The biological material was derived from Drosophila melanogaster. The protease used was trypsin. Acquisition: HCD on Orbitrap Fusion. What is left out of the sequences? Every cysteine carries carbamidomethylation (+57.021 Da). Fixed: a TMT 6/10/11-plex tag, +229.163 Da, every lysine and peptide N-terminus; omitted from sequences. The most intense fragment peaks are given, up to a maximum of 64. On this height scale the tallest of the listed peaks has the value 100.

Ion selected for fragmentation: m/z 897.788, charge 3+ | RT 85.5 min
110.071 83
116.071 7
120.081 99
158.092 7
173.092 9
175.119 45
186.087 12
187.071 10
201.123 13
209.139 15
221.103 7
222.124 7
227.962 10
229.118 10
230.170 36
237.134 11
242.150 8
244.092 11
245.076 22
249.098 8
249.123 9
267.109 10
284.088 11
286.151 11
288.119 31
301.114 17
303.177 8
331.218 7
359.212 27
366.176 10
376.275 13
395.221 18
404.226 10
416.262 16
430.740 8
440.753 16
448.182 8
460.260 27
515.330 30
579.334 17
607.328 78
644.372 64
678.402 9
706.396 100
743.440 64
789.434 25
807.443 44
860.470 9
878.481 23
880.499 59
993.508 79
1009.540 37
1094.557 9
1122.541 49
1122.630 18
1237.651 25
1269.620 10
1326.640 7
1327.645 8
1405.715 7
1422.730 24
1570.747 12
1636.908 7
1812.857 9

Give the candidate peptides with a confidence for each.
ETFVTADEFGQDLEHVEVLQR
Probability correct: 0.99

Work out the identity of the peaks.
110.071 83 immonium H
116.071 7 unknown
120.081 99 immonium F
158.092 7 y1-NH3
173.092 9 internal TA
175.119 45 y1
186.087 12 internal GQ
187.071 10 internal AD
201.123 13 internal VT
209.139 15 internal HV-CO
221.103 7 unknown
222.124 7 unknown
227.962 10 unknown
229.118 10 internal DL
230.170 36 tag ion
237.134 11 internal HV
242.150 8 internal LQ
244.092 11 internal QD
245.076 22 internal DE
249.098 8 internal EH-H2O
249.123 9 internal TF
267.109 10 internal EH
284.088 11 unknown
286.151 11 y2-NH3
288.119 31 internal TAD
301.114 17 internal GQD
303.177 8 y2
331.218 7 a1
359.212 27 b1
366.176 10 internal EHV
376.275 13 unknown
395.221 18 unknown
404.226 10 unknown
416.262 16 y3
430.740 8 unknown
440.753 16 y7 2+
448.182 8 internal FGQD
460.260 27 b2
515.330 30 y4
579.334 17 a3
607.328 78 b3
644.372 64 y5
678.402 9 a4
706.396 100 b4
743.440 64 y6
789.434 25 b5-H2O
807.443 44 b5
860.470 9 b6-H2O
878.481 23 b6
880.499 59 y7
993.508 79 b7
1009.540 37 y8
1094.557 9 a8
1122.541 49 b8
1122.630 18 y9
1237.651 25 y10
1269.620 10 b9
1326.640 7 b10
1327.645 8 b10 isotope
1405.715 7 y12-NH3
1422.730 24 y12
1570.747 12 unknown
1636.908 7 unknown
1812.857 9 unknown

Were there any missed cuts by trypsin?
Missed sites: 0.

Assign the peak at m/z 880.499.
The peak at m/z 880.499 comes from y7, that is, the last 7 residues (HVEVLQR), charge 1+.

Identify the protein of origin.
Spectrin alpha chain (alpha-Spec, P13395), residues 172 to 192.